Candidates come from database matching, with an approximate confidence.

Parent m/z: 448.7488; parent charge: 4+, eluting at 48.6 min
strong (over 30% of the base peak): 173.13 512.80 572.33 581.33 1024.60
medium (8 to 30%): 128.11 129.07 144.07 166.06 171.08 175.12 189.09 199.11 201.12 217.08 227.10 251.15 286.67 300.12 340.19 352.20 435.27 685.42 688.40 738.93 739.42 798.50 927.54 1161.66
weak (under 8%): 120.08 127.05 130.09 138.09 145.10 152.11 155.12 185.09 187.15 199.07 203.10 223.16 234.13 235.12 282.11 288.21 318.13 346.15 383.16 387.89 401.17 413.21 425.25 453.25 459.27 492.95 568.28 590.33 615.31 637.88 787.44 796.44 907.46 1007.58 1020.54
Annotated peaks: 175.12 = y1, 288.21 = y2, 435.27 = y3, 572.33 = y4, 286.67 = y4 2+, 685.42 = y5, 798.50 = y6, 927.54 = y7, 1024.60 = y8, 512.80 = y8 2+, 1161.66 = y9, 581.33 = y9 2+, 387.89 = y9 3+, 637.88 = y10 2+, 688.40 = y11 2+, 459.27 = y11 3+, 738.93 = y12 2+, 492.95 = y12 3+, 796.44 = y13 2+, 201.12 = b2, 453.25 = b12 3+, 1007.58 = y8-NH3, 787.44 = y13-H2O 2+, 173.13 = a2, 185.09 = int(TT-H2O), 189.09 = int(TD-CO), 199.07 = int(TD-H2O), 199.11 = int(PE-CO), 203.10 = int(TT), 217.08 = int(TD), 223.16 = int(IH-CO), 227.10 = int(PE), 235.12 = int(HP), 251.15 = int(IH), 300.12 = int(TDT-H2O), 318.13 = int(TDT), 340.19 = int(PEL), 352.20 = int(TIH), 590.33 = int(PELLH), 120.08 = imm(F), 739.42 = y12 2+ isotope
Candidate: VTDTTIHPELLHFIR
Match confidence: firm
Mods: none; Formula: C82H130N22O23; Monoisotopic mass: 1790.9679 Da; Share of listed intensity explained: 80%; Cleavages seen: 13 of 14; Species: Trichoplusia ni; Neutral mass: 1790.966 Da; Residues the ladder does not order: V1-T2

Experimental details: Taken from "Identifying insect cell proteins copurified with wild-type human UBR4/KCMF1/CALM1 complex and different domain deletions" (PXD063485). The sample originates from Trichoplusia ni. Sample conditions: strain: High Five cells; material: purified recombinant human UBR4/KCMF1/CALM1 complex with copurified insect proteins; extract: HisTrap affinity and size-exclusion purification. The protease here was trypsin. Acquired on Orbitrap Exploris 480 with HCD.